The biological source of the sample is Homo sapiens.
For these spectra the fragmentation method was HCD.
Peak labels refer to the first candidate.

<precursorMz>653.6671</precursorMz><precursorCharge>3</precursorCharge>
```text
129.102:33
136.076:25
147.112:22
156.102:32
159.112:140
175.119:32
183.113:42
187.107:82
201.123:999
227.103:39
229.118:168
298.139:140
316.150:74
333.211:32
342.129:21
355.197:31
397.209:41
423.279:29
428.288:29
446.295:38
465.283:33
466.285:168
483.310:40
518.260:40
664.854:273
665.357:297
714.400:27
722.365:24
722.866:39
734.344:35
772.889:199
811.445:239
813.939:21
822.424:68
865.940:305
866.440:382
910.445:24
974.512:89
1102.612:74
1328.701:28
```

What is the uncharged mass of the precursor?
1957.979 Da. Working: subtract the proton mass 1.00728 from the m/z, then multiply by 3.

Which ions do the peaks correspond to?
129.102 y_1-H2O, 136.076 imm Y, 147.112 y_1, 159.112 int. SV-CO, 187.107 int. SV, 201.123 a_2, 227.103 int. PE, 229.118 b_2, 298.139 b_3-H2O, 316.150 b_3, 333.211 y_3, 342.129 int. DPE, 355.197 int. PEK, 397.209 b_4-H2O, 428.288 y_4-H2O, 446.295 y_4, 518.260 int. PEKY, 664.854 y_11^2+, 665.357 y_11^2+ iso1, 714.400 y_6, 722.365 y_12^2+, 722.866 y_12^2+ iso1, 772.889 y_13^2+, 811.445 y_7, 822.424 y_14^2+, 865.940 y_15^2+, 866.440 y_15^2+ iso1, 974.512 y_8, 1102.612 y_9, 1328.701 y_11

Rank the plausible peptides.
- DISVTDPEKYPHMLSVK	high

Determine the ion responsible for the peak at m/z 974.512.
The m/z 974.512 peak is y_8, meaning the last 8 residues (YPHMLSVK), charge 1+.

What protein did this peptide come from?
U6 snRNA-associated Sm-like protein LSm2 (LSM2, Q9Y333), residues 42 to 58.